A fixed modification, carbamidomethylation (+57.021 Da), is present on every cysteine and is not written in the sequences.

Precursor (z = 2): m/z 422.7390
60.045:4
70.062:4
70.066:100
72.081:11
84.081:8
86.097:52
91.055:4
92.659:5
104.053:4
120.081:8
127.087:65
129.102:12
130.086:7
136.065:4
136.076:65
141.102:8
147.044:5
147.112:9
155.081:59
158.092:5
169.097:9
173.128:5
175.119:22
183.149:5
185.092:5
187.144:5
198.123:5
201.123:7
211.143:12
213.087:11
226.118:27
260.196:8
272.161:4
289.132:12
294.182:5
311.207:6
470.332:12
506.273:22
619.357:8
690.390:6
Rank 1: GPALSIMR (very high, 99%)
Formula: C36H65N11O10S
Calculated mass: 843.4637 Da
Precursor mass error: -0.2 ppm
Intensity explained: 67%
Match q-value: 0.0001
Species: Homo sapiens
Measured neutral mass: 843.463 Da
Peak labels: 175.119 -> y1 +R, 506.273 -> y4 +SIM, 619.357 -> y5 +L, 690.390 -> y6 +A, 155.081 -> b2 +GP, 226.118 -> b3 +A, 158.092 -> y1-NH3, 289.132 -> y2-NH3, 127.087 -> a2, 198.123 -> a3, 141.102 -> internal PA-CO, 169.097 -> internal PA, 173.128 -> internal LS-CO, 201.123 -> internal LS, 272.161 -> internal ALS, 60.045 -> immonium S, 70.066 -> immonium P, 86.097 -> immonium L/I, 104.053 -> immonium M

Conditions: Organism of origin: Homo sapiens. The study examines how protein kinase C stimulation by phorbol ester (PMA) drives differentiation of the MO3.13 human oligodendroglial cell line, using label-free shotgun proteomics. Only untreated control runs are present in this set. Protein digestion was performed with trypsin. Instrument: Q Exactive (fragmentation by HCD).